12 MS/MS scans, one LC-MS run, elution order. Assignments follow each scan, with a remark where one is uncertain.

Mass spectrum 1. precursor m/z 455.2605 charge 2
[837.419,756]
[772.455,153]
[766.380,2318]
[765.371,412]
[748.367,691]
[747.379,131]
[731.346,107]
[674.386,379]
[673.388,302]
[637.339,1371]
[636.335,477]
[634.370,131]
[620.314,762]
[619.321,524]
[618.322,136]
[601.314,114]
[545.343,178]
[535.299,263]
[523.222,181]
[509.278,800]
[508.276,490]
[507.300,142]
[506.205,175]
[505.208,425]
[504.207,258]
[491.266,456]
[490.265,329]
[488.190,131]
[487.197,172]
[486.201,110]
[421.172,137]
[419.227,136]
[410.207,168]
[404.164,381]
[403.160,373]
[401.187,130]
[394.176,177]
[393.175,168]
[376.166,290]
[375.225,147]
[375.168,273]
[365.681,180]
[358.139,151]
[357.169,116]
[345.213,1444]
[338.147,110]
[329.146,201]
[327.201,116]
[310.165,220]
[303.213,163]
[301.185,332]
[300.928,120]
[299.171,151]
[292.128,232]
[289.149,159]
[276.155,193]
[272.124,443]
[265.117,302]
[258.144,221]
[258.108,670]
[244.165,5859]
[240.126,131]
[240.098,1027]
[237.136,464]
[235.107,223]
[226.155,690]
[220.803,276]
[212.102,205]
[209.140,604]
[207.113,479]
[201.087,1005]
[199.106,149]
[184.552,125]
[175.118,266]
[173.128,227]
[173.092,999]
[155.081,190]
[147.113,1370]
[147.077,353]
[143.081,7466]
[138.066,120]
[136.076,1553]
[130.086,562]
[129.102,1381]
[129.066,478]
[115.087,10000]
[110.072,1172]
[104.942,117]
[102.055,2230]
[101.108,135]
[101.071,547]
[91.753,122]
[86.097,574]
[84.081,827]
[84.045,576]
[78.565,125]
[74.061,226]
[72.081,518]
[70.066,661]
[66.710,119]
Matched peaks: immonium E at 102.055; y1-H2O at 129.102; y1 at 147.113; immonium H at 110.072; immonium K-NH3 at 84.081; a2 at 209.140; immonium E-H2O at 84.045; immonium L/I at 86.097; y1-NH3 at 130.086; immonium V at 72.081; b2 at 237.136; y6 at 673.388; b5 at 535.299; y2-H2O at 258.144; y2 at 276.155; y7 at 772.455; y3 at 375.225; immonium K at 101.108; b6 at 634.370
Candidate: HVANIVEK 90%
Calculated mass: 908.5080 Da
Error: -1.7 ppm
Share of listed intensity explained: 18%
Measured neutral mass: 908.506 Da
Apparently also in the isolation window: AAEQYTPK [z=2] - b2 at 143.081; y2 at 244.165; b3 at 272.124; y3 at 345.213; y4 at 508.276; y5 at 636.335

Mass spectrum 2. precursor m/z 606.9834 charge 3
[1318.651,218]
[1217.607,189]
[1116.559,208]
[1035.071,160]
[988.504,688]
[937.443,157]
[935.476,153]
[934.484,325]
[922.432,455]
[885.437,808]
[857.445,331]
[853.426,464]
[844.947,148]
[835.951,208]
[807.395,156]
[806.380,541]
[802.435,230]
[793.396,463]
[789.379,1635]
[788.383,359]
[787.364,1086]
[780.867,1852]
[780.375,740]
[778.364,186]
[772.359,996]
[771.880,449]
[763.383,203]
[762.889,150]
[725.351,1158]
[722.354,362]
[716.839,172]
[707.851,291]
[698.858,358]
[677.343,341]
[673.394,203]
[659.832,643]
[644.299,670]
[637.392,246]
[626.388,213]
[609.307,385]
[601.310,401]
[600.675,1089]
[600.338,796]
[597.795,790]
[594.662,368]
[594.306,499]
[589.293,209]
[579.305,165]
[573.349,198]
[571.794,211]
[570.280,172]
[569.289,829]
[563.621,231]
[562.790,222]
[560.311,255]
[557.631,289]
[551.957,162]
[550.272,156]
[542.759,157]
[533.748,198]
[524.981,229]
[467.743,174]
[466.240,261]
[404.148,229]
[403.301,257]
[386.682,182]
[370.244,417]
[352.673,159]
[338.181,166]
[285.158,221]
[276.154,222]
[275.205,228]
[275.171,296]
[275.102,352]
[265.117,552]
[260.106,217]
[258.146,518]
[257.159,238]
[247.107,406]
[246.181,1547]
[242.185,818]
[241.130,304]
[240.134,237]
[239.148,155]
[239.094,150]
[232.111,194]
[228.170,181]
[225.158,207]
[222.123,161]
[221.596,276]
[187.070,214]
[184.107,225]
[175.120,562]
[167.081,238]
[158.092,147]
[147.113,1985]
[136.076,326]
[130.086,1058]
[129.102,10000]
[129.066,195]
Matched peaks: y1-H2O at 129.102; y1 at 147.113; y13-NH3 2+ at 780.867; y13 2+ at 789.379; y12 2+ at 725.351; y1-NH3 at 130.086; y14 3+ at 569.289; b2 at 242.185; y13-H2O 2+ at 780.375; y8 at 988.504; y11 2+ at 659.832; y2-NH3 at 258.146; y14 2+ at 853.426; b3 at 370.244; precursor-NH3 3+ at 601.310; y10 2+ at 609.307; y2 at 275.171; y7 2+ at 466.240; y4 at 560.311; y2-H2O at 257.159; y6 at 802.435; y11 at 1318.651; y9 at 1116.559; b2-NH3 at 225.158; y5 at 673.394; y10 at 1217.607; y12-NH3 2+ at 716.839; y9-NH3 2+ at 550.272
Candidate: IKQMTTQGEELREQK 99%
Calculated mass: 1817.9305 Da
Error: -1.2 ppm
Share of listed intensity explained: 52%
Measured neutral mass: 1817.928 Da

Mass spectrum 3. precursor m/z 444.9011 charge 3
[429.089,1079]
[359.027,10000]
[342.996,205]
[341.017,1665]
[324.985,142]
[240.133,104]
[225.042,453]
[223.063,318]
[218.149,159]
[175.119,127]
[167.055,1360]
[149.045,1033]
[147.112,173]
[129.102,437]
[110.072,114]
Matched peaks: y1-H2O at 129.102; y1 at 147.112
Candidate: LEKTIDDLEEK 60%
Measured neutral mass: 1331.681 Da

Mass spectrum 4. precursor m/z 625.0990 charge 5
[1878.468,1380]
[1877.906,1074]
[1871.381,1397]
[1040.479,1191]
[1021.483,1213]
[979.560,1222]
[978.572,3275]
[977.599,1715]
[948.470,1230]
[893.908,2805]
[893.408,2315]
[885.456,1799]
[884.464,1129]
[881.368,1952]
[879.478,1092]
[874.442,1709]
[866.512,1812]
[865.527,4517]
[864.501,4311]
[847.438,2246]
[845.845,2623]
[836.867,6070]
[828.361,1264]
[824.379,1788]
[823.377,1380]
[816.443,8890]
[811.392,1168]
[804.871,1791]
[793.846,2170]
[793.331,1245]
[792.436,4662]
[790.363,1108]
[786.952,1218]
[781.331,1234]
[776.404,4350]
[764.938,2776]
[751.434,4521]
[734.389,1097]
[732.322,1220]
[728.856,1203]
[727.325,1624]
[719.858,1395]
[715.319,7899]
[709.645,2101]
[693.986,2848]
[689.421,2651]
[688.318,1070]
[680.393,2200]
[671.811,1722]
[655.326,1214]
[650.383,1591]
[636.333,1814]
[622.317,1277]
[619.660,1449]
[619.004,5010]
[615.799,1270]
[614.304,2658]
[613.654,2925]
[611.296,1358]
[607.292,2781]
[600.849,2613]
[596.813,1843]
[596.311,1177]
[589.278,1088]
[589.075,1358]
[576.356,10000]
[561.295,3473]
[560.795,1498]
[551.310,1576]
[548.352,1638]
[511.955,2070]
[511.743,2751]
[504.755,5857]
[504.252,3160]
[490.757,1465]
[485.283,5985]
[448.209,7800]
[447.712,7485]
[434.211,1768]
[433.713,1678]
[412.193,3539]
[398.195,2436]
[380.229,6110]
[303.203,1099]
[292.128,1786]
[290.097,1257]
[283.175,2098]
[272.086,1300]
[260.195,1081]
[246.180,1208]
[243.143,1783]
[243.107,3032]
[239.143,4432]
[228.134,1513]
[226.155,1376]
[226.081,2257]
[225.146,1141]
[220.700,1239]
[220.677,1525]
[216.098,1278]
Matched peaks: y18 3+ at 715.319; y11 3+ at 448.209; b4 at 380.229; y14 2+ at 836.867; b5 2+ at 239.143; y15 2+ isotope at 893.908; y10 2+ at 607.292; y15 2+ at 893.408; b3 at 283.175; y14-CH4SO 2+ at 804.871; y11 2+ at 671.811; y12-H2O 2+ at 727.325; b2 at 226.155; int SSD-H2O at 272.086; y14-NH3 2+ at 828.361; int SSD at 290.097; y6 at 811.392; y2 at 260.195
Candidate: KPGPPVLSSDPNM[Oxidation]LSNEEAGHHFEQM[Oxidation]LK 90%
Calculated mass: 3120.4645 Da
Error: -1.9 ppm
Share of listed intensity explained: 22%
Measured neutral mass: 3120.459 Da
Apparently also in the isolation window: NGQTREHALLAYTLGVK [z=3] - y2 at 246.180; y3 at 303.203; y6 at 680.393; y7 at 751.434; b7 at 823.377; y9 at 977.599

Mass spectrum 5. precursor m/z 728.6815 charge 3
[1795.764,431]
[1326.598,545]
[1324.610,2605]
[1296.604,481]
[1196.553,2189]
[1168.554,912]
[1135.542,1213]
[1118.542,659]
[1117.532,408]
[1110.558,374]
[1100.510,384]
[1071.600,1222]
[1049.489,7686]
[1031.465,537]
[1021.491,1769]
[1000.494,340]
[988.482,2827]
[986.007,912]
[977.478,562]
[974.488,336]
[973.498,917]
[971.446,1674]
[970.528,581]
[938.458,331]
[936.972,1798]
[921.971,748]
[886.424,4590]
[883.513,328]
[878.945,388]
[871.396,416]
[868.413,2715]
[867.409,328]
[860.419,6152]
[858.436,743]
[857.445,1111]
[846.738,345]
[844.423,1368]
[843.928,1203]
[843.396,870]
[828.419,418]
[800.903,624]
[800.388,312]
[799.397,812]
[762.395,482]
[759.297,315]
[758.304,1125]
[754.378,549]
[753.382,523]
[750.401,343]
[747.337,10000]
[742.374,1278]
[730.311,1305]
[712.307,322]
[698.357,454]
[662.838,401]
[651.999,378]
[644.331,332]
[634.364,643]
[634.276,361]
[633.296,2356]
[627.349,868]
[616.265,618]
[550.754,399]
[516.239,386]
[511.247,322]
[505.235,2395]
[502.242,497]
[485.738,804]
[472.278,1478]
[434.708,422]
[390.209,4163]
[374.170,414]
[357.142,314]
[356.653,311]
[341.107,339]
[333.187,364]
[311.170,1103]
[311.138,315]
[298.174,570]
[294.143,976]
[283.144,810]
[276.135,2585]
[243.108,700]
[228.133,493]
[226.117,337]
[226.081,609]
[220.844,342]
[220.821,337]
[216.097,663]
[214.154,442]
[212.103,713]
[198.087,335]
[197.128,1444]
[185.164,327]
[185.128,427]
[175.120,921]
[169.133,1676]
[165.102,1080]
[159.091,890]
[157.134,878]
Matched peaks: y7 at 747.337; b9 at 1049.489; y8 at 860.419; b8 at 886.424; y4 at 390.209; y9 at 988.482; b8-H2O at 868.413; b11 at 1324.610; int FQ at 276.135; y5 at 505.235; y6 at 633.296; b10 at 1196.553; a9 at 1021.491; y9-NH3 at 971.446; y7-NH3 at 730.311; b6 at 742.374; y10 at 1135.542; y1 at 175.120; a10 at 1168.554; y8-NH3 at 843.396; b5 at 627.349; b7 at 799.397; int YF-CO at 283.144; y9-H2O 2+ at 485.738; a8 at 858.436; int NQ at 243.108; int GGT at 216.097; y6-NH3 at 616.265; b9-H2O at 1031.465; int IN at 228.133; b8-H2O 2+ at 434.708; y7 2+ at 374.170; y10-H2O at 1117.532; b9-H2O 2+ at 516.239; y3 at 333.187; int GGT-H2O at 198.087; int YF at 311.138
Candidate: IRIEDDGSYFQINQDGGTR 99%
Calculated mass: 2183.0243 Da
Error: -0.8 ppm
Share of listed intensity explained: 64%
Measured neutral mass: 2183.023 Da

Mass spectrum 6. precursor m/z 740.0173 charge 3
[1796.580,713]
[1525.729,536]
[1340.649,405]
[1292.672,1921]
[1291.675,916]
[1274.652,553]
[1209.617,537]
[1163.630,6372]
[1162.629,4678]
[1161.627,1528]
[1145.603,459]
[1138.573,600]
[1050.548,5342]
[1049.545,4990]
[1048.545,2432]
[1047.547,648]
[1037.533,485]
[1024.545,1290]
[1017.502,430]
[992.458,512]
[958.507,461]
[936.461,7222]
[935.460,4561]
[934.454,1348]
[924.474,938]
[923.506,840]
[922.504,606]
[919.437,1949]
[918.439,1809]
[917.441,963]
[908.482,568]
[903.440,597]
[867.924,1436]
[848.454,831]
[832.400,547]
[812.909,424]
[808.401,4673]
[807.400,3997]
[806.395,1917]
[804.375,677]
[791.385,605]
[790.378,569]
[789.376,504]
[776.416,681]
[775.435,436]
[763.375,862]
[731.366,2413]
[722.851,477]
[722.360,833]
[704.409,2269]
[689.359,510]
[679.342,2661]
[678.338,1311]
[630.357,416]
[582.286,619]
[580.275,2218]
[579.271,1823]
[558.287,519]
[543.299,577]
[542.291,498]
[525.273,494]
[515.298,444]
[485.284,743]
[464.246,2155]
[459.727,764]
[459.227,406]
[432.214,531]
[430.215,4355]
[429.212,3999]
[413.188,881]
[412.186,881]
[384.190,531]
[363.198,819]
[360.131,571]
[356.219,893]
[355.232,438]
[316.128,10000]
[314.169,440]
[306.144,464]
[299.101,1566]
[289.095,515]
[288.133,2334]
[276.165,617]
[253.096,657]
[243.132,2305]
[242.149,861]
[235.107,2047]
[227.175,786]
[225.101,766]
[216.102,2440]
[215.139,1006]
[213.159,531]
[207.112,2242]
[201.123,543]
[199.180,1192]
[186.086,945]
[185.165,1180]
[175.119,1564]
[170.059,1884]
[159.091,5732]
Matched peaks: b3-H2O at 288.133; y6 at 704.409; a2 at 207.112; b2 at 235.107; y14 2+ at 763.375; y15-NH3 2+ at 804.375; y8 at 922.504; y10 at 1138.573; y11 at 1209.617; y14 at 1525.729; y19 2+ at 992.458; y9 at 1037.533; b3 at 306.144; y7 at 775.435; y15 2+ at 812.909; y12 at 1340.649
Candidate: YAACNAVGQMATDFAPGFQKK 90%
Calculated mass: 2217.0347 Da
Error: -2.1 ppm
Share of listed intensity explained: 10%
Measured neutral mass: 2217.030 Da

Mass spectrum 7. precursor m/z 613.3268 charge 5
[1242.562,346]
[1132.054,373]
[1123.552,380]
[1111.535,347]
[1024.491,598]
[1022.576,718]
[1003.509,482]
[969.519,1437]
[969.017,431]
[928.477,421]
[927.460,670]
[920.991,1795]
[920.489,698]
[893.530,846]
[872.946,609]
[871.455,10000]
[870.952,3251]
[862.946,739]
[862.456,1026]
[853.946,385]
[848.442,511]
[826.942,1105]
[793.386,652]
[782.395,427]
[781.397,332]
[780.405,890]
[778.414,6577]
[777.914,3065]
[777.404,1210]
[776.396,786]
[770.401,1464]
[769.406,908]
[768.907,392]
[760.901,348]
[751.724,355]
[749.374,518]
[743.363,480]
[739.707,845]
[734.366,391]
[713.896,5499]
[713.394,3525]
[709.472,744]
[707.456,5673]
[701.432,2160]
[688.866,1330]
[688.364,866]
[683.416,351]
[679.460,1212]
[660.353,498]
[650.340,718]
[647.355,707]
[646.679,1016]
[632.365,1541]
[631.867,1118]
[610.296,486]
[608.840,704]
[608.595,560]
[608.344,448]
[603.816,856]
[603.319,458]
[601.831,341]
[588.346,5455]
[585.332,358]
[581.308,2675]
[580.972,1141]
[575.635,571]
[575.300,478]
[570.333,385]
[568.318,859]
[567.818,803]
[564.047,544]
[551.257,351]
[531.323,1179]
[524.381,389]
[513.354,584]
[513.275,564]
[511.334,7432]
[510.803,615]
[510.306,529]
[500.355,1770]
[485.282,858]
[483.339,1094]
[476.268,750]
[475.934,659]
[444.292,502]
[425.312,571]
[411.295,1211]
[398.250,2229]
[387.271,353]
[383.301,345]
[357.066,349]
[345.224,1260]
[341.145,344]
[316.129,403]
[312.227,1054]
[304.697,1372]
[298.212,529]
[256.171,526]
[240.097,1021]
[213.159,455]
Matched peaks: y13-NH3 2+ at 713.896; y6 at 588.346; y13-H2O 2+ at 713.394; y7 at 701.432; y3 at 345.224; y5 at 531.323; b2-H2O at 240.097; y9-NH3 2+ at 485.282; y4 at 444.292; b16 2+ at 1003.509; y6-H2O at 570.333; b18-NH3 2+ at 1123.552; b18 2+ at 1132.054; y7-H2O at 683.416; b3-H2O at 341.145
Candidate: EQTEQILRDIQQHKEEAWVIGSVVAR 90%
Calculated mass: 3061.5945 Da
Error: +1.0 ppm
Share of listed intensity explained: 20%
Measured neutral mass: 3061.598 Da

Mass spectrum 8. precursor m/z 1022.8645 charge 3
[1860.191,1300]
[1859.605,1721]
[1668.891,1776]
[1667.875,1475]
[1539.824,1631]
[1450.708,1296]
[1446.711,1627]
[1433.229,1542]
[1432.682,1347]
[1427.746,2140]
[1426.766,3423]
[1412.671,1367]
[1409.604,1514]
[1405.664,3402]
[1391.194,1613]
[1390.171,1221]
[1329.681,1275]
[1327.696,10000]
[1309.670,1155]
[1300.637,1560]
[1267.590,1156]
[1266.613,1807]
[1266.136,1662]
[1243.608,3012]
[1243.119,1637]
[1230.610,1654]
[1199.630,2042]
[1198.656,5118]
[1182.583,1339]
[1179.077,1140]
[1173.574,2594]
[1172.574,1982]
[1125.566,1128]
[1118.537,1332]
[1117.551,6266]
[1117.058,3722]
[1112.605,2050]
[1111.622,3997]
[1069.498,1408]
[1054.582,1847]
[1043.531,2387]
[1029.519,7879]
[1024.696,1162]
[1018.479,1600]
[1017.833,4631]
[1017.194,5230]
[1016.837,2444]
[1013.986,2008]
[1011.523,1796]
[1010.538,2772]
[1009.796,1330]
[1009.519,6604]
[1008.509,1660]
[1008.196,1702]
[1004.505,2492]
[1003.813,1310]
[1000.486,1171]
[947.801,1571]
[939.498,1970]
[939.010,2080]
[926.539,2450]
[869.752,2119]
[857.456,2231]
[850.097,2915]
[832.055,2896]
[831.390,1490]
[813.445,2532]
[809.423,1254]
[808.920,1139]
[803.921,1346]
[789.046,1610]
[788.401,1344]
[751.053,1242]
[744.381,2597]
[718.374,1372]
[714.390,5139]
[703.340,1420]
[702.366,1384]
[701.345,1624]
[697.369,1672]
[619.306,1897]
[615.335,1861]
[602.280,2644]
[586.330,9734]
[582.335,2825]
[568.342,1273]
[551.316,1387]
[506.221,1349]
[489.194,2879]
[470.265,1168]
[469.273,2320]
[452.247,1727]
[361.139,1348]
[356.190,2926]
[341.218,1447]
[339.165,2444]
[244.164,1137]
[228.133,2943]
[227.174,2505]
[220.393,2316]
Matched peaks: b17 2+ at 1029.519; y8 at 1009.519; y18-NH3 2+ isotope at 1117.551; precursor-NH3 3+ at 1017.194; y18-NH3 2+ at 1117.058; y5 2+ at 356.190; y4 at 582.335; y19-NH3 2+ at 1173.574; b2 at 227.174; precursor-H2O 3+ at 1016.837; b9 at 1043.531; b14 2+ at 857.456; y21-NH3 2+ at 1266.136; y20-NH3 2+ at 1230.610; b21 2+ at 1243.119; b24 2+ at 1446.711; y12-H2O at 1432.682; y13 2+ at 803.921; y12 at 1450.708; b13 2+ isotope at 809.423; b23 2+ at 1390.171; b13 2+ at 808.920; y18 2+ at 1125.566
Candidate: LLYEANLPENFRRPQTDQAVEFFIR 90%
Calculated mass: 3065.5723 Da
Error: -0.2 ppm
Share of listed intensity explained: 27%
Measured neutral mass: 3065.572 Da

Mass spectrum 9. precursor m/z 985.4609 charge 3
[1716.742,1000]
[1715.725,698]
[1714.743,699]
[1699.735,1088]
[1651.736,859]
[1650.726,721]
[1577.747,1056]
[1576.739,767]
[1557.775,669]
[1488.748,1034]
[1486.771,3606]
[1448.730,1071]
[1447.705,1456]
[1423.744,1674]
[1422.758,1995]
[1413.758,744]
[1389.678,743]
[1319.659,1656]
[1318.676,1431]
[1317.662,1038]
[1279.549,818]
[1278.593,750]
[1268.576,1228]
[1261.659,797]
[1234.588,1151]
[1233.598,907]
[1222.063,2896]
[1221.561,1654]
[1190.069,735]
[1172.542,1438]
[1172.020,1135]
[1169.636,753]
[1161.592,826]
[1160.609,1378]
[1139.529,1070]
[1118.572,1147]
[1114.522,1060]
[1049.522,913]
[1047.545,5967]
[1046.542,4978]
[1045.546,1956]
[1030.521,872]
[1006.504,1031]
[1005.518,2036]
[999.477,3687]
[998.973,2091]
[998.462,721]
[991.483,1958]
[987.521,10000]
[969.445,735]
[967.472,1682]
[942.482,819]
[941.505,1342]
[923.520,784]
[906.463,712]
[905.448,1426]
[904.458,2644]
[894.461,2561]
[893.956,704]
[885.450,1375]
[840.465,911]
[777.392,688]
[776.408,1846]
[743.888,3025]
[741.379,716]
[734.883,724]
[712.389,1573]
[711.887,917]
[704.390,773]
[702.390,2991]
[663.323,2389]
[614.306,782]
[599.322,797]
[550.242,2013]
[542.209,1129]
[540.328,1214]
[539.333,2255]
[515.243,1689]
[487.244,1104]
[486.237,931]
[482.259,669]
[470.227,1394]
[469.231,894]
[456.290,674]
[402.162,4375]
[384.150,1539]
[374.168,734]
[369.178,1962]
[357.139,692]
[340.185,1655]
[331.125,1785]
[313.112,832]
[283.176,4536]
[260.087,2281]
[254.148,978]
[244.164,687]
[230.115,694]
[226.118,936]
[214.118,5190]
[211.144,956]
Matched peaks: b5 at 402.162; y6 at 702.390; y8 at 904.458; b3 at 260.087; y5 at 539.333; b4 at 331.125; b6 at 515.243; b5-H2O at 384.150; y23-NH3 2+ at 1268.576; b4-H2O at 313.112; b7 at 614.306; a5 at 374.168; y18 2+ at 998.462
Candidate: SGDAAIVDMVPGKPM[Oxidation]CVESFSDYPPLGR 80%; alternatively SGDAAIVDM[Oxidation]VPGKPMCVESFSDYPPLGR 5%
The fragments leave the site open.
Measured neutral mass: 2953.361 Da

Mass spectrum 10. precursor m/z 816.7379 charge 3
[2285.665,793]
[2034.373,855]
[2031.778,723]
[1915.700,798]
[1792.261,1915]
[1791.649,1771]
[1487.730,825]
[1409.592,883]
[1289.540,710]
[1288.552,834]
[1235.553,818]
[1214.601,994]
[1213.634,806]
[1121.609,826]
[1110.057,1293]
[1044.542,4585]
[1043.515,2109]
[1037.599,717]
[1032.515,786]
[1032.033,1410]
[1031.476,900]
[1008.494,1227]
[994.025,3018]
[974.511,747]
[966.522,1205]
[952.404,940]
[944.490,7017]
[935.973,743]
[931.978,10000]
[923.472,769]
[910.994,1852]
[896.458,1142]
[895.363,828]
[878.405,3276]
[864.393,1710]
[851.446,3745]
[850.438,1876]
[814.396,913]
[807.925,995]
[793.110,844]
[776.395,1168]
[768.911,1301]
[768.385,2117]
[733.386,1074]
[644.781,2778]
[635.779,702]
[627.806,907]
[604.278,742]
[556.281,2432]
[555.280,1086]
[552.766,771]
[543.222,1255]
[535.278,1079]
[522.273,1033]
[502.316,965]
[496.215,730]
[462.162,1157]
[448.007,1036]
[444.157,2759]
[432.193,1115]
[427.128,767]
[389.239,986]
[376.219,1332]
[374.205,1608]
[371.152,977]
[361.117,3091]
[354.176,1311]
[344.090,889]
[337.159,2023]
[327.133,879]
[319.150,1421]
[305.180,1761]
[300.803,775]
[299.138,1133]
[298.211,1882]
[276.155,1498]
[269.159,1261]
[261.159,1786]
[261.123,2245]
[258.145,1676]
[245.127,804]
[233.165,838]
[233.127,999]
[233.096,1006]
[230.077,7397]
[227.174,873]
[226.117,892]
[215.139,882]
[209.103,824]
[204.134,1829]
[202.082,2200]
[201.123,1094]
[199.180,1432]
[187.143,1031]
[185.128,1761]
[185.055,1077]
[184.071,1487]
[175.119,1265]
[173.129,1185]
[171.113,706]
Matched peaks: b2 at 230.077; y15 2+ at 944.490; y17 2+ at 1044.542; y14 2+ at 851.446; b3 at 361.117; y16 2+ at 994.025; b4-H2O at 444.157; a2 at 202.082; y2-H2O at 258.145; y2 at 276.155; y18 2+ at 1110.057; b5-H2O at 543.222; b4 at 462.162; y13 2+ at 807.925; y3 at 389.239; y4 at 502.316; b3-NH3 at 344.090; y15-NH3 2+ at 935.973
Candidate: NDMTVWSEEVEIEREVLLEK 90%
Calculated mass: 2447.1890 Da
Error: +1.2 ppm
Share of listed intensity explained: 30%
Measured neutral mass: 2447.192 Da

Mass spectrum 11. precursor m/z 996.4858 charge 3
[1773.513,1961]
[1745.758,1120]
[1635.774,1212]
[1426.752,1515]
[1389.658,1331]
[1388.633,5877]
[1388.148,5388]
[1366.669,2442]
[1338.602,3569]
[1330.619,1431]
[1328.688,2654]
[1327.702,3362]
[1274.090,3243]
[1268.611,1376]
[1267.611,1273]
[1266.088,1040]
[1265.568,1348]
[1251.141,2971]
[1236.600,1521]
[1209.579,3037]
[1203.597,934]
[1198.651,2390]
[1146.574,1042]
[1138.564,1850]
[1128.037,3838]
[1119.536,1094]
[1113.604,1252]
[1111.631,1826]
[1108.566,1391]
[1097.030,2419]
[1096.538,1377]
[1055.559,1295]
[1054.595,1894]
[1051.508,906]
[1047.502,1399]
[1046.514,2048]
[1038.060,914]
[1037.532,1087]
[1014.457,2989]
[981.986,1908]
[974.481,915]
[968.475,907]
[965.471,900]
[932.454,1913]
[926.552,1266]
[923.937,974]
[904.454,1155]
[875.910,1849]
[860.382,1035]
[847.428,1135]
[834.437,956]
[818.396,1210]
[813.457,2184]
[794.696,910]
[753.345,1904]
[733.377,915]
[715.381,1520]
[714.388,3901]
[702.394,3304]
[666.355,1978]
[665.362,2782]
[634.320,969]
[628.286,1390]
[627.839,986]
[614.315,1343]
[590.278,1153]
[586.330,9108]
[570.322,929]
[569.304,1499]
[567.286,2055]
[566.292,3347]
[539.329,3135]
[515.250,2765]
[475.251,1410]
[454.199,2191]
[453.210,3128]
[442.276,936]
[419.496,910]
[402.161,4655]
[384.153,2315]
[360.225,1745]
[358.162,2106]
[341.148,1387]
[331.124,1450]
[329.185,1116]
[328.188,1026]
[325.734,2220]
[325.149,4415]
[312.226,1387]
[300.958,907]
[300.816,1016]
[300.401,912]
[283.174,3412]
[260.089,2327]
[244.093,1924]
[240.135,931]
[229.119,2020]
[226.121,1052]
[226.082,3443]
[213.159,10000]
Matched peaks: b2 at 213.159; y23 2+ at 1388.148; y19 2+ at 1128.037; y22 2+ at 1338.602; y21 2+ at 1274.090; y20 2+ at 1209.579; int VEE at 358.162; y18 2+ at 1046.514; y16 2+ at 932.454; y17 2+ at 981.986; y6 at 753.345; y15 2+ at 875.910; y3 at 360.225; y4 at 475.251; y9 at 1108.566; b3 at 312.226; y21-NH3 2+ at 1265.568; y14 at 1635.774; y14 2+ at 818.396; y5 at 590.278; y19-NH3 2+ at 1119.536; int VVE at 328.188; y16-NH3 2+ at 923.937; b5 at 570.322; b6 at 733.377
Candidate: LVVEEYYEVLDHCSSILNKYDDNVK 99%
Calculated mass: 2986.4270 Da
Error: +2.9 ppm
Share of listed intensity explained: 28%
Measured neutral mass: 2986.436 Da

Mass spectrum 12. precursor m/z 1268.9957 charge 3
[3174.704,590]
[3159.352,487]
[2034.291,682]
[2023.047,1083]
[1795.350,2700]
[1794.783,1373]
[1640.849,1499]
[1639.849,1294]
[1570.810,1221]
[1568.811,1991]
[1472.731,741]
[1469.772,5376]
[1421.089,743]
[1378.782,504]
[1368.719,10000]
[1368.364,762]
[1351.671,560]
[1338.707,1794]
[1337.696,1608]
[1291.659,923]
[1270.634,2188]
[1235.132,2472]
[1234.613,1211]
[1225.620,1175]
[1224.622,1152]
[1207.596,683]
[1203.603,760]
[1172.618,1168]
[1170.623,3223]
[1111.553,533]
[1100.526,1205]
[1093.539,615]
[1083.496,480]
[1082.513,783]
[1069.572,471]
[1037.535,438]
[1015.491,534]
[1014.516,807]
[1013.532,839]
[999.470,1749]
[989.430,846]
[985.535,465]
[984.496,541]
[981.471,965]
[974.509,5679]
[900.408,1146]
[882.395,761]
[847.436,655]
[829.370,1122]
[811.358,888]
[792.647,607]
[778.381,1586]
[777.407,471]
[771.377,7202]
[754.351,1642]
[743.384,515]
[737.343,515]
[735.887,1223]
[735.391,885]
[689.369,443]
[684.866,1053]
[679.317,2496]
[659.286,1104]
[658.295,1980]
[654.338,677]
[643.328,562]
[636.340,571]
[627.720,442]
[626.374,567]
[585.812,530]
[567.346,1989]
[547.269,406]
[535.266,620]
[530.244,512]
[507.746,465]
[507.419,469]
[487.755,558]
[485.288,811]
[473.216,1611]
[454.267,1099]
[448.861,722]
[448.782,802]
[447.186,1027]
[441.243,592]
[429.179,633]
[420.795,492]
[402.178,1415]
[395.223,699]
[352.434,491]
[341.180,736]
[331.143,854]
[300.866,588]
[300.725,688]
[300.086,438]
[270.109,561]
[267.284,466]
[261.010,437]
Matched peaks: y13 at 1368.719; b8 at 771.377; y9 at 974.509; y14 at 1469.772; y11 at 1170.623; y6 at 679.317; int PATALL at 567.346; b7 at 658.295; y26-H2O 2+ at 1338.707; b8-NH3 at 754.351; b5 at 473.216; y7 at 778.381; b4 at 402.178; y14 2+ isotope at 735.887; y24 2+ at 1234.613; y24-H2O 2+ at 1225.620; b13 at 1224.622; int PATAL at 454.267; y13 2+ at 684.866; int PTM[Oxidation]T at 447.186; y14 2+ at 735.391; b3 at 331.143; int PATA at 341.180; b13-NH3 at 1207.596; y4 at 535.266; b12-H2O at 1093.539; y12 2+ at 636.340; int PDG at 270.109; y9 2+ at 487.755; b12 at 1111.553; y11 2+ at 585.812; a8 at 743.384
Candidate: AMQAAGQIPATALLPTM[Oxidation]TPDGLAVTPTPVPVVGSQMTR 90%
Calculated mass: 3803.9624 Da
Error: +0.8 ppm
Share of listed intensity explained: 53%
Measured neutral mass: 3803.965 Da

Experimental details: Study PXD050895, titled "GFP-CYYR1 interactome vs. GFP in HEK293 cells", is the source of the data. Sampled organism(s): Homo sapiens. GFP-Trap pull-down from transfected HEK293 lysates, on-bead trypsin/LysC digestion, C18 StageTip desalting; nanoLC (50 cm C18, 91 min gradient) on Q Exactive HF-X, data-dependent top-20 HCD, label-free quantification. Sample conditions: strain: HEK293; material: cell lysate; extract: GFP-Trap affinity pull-down. Cleavage enzyme: trypsin. Precursors were fragmented using HCD; instrument: Q Exactive HF-X.